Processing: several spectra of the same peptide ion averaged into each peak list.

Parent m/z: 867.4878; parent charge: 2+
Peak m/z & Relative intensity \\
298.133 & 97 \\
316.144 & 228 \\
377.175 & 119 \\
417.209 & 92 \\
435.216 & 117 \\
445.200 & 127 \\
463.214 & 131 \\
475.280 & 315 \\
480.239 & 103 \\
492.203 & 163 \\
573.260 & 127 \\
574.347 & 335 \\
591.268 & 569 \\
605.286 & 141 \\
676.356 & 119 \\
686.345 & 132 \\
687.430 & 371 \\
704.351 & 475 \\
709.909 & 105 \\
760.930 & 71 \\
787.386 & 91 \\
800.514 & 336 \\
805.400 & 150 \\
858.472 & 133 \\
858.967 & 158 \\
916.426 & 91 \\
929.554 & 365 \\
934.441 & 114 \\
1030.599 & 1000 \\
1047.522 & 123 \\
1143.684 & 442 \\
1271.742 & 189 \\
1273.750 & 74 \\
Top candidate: VDTFQITELLVNITK - high, 99%
Intensity explained: 93%
Residues the ladder does not order: V1-T3, N12-K15
Ions assigned: 475.280 [y4+]; 574.347 [y5+]; 687.430 [y6+]; 800.514 [y7+]; 929.554 [y8+]; 1030.599 [y9+]; 1143.684 [y10+]; 1271.742 [y11+]; 709.909 [y12++]; 316.144 [b3+]; 463.214 [b4+]; 591.268 [b5+]; 704.351 [b6+]; 805.400 [b7+]; 934.441 [b8+]; 1047.522 [b9+]; 298.133 [b3-H2O+]; 445.200 [b4-H2O+]; 573.260 [b5-H2O+]; 686.345 [b6-H2O+]; 787.386 [b7-H2O+]; 916.426 [b8-H2O+]; 435.216 [a4+]; 676.356 [a6+]; 858.472 [precursor-H2O++]; 858.967 [precursor-NH3++]; 377.175 [internal TFQ]; 492.203 [internal DTFQ]

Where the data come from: The sample derives from Zea mays. Dissociation method: CID.